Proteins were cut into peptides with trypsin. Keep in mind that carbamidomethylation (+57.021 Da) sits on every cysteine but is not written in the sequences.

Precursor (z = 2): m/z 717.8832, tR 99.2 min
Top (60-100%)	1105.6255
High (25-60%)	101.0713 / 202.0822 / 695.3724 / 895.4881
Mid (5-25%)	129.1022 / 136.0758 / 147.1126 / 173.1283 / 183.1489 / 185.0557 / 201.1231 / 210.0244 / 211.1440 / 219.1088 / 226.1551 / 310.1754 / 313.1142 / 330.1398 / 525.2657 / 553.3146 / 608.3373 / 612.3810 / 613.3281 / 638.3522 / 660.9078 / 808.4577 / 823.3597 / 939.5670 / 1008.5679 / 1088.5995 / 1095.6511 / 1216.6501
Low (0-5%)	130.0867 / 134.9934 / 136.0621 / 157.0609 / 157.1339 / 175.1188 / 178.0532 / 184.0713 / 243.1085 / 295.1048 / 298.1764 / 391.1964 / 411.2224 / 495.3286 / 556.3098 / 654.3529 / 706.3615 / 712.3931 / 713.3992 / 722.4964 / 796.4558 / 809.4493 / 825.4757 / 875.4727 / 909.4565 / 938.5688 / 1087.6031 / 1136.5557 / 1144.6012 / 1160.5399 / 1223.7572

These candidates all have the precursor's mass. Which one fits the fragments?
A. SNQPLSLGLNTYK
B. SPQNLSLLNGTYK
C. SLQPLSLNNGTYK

Chosen: A (SNQPLSLGLNTYK). b and y ions matched: 13 for A, 7 for B and 4 for C.

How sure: 99%
Peaks accounted for:
- 147.1126: y_1
- 310.1754: y_2
- 411.2224: y_3
- 525.2657: y_4
- 638.3522: y_5
- 695.3724: y_6
- 808.4577: y_7
- 895.4881: y_8
- 1008.5679: y_9
- 1105.6255: y_10
- 553.3146: y_10²⁺
- 202.0822: b_2
- 330.1398: b_3
- 129.1022: y_1-H2O
- 130.0867: y_1-NH3
- 1087.6031: y_10-H2O
- 1088.5995: y_10-NH3
- 1216.6501: y_11-NH3
- 608.3373: y_11-H2O²⁺
- 184.0713: b_2-H2O
- 185.0557: b_2-NH3
- 313.1142: b_3-NH3
- 173.1283: LS-CO internal
- 201.1231: LS internal
- 243.1085: NQ internal
- 298.1764: PLS internal
- 101.0713: Imm-Q
- 136.0758: Imm-Y
Apparently also in the isolation window: IPKGVLLVGPPGTGK, charge 2, m/z 716.95; its peaks: b_2 211.1440, b_5 495.3286, y_6 556.3098, y_7 613.3281, y_8 712.3931, y_10 938.5688